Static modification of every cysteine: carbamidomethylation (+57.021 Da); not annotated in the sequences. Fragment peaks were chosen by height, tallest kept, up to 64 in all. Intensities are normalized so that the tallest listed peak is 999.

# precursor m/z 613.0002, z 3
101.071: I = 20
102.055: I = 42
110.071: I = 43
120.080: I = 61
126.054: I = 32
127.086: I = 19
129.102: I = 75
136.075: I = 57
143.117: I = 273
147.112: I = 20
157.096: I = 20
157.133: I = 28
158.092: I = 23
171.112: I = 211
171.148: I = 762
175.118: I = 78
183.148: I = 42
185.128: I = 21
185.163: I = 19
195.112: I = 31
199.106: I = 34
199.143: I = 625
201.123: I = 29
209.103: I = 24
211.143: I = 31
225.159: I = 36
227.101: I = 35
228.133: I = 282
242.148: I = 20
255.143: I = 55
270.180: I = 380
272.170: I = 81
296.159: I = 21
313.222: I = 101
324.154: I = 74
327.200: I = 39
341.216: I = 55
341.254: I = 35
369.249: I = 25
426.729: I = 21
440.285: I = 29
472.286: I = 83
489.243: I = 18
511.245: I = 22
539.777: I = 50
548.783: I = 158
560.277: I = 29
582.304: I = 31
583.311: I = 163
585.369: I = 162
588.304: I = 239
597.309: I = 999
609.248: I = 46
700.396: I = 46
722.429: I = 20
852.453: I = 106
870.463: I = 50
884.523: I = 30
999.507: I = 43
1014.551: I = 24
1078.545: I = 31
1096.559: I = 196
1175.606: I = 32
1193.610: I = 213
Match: unknown
Observed mass: 1835.979 Da

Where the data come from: Enzyme: trypsin. The measurements used Q Exactive HF as the mass spectrometer and HCD for fragmentation.